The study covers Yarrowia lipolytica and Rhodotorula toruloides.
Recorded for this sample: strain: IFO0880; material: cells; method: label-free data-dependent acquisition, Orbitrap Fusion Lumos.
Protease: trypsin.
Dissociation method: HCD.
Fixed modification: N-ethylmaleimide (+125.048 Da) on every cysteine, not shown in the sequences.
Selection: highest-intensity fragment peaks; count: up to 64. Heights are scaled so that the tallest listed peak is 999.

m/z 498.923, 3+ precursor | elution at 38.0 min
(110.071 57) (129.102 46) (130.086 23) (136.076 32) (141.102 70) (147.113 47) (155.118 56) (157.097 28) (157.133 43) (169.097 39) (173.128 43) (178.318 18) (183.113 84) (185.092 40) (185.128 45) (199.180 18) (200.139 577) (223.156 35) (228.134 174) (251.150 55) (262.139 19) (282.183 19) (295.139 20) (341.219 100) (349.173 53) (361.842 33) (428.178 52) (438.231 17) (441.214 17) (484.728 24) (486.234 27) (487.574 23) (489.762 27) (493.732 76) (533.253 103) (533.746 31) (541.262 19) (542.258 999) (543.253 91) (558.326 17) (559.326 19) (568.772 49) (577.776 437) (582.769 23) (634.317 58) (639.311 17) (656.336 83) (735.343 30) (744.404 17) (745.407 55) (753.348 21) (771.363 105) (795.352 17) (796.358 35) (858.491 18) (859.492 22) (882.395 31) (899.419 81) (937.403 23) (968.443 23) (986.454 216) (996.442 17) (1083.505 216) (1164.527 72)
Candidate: NLIAPSQDLGHSDK (99%)
Formula: C63H103N19O23; Monoisotopic mass: 1493.7474 Da; Cleavages seen: 12 of 13; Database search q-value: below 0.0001
Annotated peaks:
110.071 → Imm-H
129.102 → y1-H2O
130.086 → y1-NH3
141.102 → int(AP-CO)
147.113 → y1
157.097 → int(PS-CO)
157.133 → int(IA-CO)
169.097 → int(AP)
185.092 → int(PS)
185.128 → int(IA)
200.139 → a2
228.134 → b2
262.139 → y2
282.183 → int(IAP)
341.219 → b3
349.173 → y3
428.178 → int(PSQD)
441.214 → y8-H2O^2
484.728 → y9-H2O^2
486.234 → y4
493.732 → y9^2
533.253 → y10-H2O^2
533.746 → y10-NH3^2
541.262 → int(PSQDL)
542.258 → y10^2
543.253 → y5
568.772 → y11-H2O^2
577.776 → y11^2
634.317 → y12^2
639.311 → y6-NH3
656.336 → y6
753.348 → y7-H2O
771.363 → y7
882.395 → y8-NH3
899.419 → y8
968.443 → y9-H2O
986.454 → y9
1083.505 → y10